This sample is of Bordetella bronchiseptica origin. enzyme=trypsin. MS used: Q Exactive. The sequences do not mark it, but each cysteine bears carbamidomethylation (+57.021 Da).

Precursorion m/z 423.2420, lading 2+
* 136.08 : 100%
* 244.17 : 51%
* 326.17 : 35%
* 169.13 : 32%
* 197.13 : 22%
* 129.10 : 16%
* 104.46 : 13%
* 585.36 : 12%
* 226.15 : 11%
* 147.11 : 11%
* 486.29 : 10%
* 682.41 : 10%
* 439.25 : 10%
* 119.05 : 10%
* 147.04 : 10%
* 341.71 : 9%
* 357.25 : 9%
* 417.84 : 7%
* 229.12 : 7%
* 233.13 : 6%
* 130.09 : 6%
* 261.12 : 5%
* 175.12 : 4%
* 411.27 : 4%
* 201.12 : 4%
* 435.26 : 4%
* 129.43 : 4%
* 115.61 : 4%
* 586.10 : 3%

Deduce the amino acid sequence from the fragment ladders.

The uncharged mass of the precursor at m/z 423.2420 (2+) is 844.469 Da.

The y-ion series, read from the C-terminus, with a start of 19.018 (water plus a proton):
y1 147.11: +128.09 = K
y2 244.17: +97.06 = P
y3 357.25: +113.08 = L/I
y4 486.29: +129.04 = E
y5 585.36: +99.07 = V
y6 682.41: +97.05 = P
Remaining mass between the last y ion and MH+: 163.07 = Y

The peptide comes out as YPVELPK, calculated mass 844.469 Da. The mass differences alone cannot distinguish L from I.

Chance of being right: 99%
Fragment assignments: 129.10 y1-H2O+; 130.09 y1-NH3+; 136.08 imm Y; 147.11 y1+; 169.13 int. PV-CO; 197.13 int. PV; 201.12 int. VE-CO; 226.15 y2-H2O+; 229.12 int. VE; 233.13 a2+; 244.17 y2+; 261.12 b2+; 326.17 int. PVE; 341.71 y6++; 357.25 y3+; 439.25 int. PVEL; 486.29 y4+; 585.36 y5+; 682.41 y6+